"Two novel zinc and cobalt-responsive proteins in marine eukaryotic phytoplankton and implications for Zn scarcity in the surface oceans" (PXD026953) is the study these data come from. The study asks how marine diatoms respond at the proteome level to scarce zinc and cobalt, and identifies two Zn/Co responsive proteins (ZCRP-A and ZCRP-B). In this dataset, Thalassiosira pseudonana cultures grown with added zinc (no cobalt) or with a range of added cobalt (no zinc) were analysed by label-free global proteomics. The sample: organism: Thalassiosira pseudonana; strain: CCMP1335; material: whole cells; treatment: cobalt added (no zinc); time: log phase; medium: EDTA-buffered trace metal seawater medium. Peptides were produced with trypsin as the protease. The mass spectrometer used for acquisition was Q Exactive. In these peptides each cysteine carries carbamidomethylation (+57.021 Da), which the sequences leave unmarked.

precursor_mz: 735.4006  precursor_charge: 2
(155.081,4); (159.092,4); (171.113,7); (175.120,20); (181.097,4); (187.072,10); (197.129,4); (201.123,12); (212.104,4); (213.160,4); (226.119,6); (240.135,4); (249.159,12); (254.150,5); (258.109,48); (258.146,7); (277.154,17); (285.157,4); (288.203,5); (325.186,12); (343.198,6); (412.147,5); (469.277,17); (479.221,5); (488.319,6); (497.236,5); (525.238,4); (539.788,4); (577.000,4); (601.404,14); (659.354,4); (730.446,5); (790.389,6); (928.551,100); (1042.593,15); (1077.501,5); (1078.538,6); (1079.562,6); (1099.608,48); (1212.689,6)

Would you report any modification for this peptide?
The answer is no.

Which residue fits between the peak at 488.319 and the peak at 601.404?
The match is leucine or isoleucine (L/I): gap 113.085, residue mass 113.084.

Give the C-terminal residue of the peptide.
Arginine, symbol R.

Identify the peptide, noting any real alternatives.
AGEIGNPTELSILR (prob. 99%)

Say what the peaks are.
171.113 (IG internal); 175.120 (y1); 187.072 (GE internal); 201.123 (LS internal); 212.104 (NP internal); 258.109 (b3); 285.157 (IGN internal); 288.203 (y2); 488.319 (y4); 525.238 (b6-17); 601.404 (y5); 730.446 (y6); 928.551 (y8); 1042.593 (y9); 1099.608 (y10); 1212.689 (y11)

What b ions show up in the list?
b3.

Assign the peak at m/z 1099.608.
The m/z 1099.608 peak is y10, meaning the last 10 residues (GNPTELSILR), charge 1+.